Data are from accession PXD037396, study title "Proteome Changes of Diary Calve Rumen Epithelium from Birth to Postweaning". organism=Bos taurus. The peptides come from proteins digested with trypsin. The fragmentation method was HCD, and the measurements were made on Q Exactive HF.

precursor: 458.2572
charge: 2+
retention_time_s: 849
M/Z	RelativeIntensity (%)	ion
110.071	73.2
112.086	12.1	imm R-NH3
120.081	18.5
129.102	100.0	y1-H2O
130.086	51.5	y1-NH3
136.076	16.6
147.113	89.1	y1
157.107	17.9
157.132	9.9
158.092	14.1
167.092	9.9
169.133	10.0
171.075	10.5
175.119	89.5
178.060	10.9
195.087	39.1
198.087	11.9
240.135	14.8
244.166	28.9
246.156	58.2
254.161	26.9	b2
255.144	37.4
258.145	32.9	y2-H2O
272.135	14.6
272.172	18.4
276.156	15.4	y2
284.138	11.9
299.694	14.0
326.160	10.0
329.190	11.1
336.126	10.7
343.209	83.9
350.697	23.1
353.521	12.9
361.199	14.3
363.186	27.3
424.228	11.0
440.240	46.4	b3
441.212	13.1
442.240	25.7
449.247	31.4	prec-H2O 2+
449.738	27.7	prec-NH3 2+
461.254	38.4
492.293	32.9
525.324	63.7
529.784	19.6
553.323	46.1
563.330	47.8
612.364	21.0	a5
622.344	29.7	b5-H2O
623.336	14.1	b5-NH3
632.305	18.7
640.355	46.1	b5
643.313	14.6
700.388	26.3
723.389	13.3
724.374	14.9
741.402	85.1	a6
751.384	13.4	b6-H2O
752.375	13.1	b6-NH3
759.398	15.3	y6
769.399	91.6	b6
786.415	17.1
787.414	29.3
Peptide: RPWSLEK (low, 55%); or RPWLSEK (low, 45%)
The peaks leave doubt about the order of one residue pair.